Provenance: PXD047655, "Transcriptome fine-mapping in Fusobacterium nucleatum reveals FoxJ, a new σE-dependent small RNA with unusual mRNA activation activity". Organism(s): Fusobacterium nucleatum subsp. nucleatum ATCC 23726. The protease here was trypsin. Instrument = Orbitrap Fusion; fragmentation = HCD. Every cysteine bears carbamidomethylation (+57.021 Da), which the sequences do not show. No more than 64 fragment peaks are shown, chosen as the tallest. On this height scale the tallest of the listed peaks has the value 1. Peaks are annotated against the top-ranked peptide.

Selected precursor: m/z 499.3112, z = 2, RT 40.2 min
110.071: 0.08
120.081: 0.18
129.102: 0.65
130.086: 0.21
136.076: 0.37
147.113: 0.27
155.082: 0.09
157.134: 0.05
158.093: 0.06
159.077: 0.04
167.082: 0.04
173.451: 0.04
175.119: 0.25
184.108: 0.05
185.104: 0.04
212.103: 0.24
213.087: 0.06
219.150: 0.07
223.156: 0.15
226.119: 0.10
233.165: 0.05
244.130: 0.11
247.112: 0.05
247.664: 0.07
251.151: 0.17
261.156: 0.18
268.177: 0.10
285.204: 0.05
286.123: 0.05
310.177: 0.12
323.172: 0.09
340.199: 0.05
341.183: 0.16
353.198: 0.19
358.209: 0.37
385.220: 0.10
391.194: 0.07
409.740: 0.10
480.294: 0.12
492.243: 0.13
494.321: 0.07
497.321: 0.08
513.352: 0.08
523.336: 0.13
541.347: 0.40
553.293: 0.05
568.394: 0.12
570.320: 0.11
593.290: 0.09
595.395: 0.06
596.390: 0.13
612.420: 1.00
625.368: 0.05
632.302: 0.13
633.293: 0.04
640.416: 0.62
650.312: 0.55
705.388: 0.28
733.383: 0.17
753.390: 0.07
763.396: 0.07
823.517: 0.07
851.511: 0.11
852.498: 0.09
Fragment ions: y1-H2O 129.102; y1-NH3 130.086; y1 147.113; y2-NH3 244.130; y2 261.156; y3-H2O 340.199; y3-NH3 341.183; y3 358.209; a5 513.352; b5-H2O 523.336; b5 541.347; a6 612.420; b6 640.416; a8 823.517; b8 851.511
What it could be:
1) RILGTVPNK: 0.98
Molecular formula: C44H80N14O12
Calculated mass: 996.6080 Da
Precursor mass error: -0.2 ppm
Matched intensity: 44%
Bond coverage: 4 of 8
Observed mass: 996.608 Da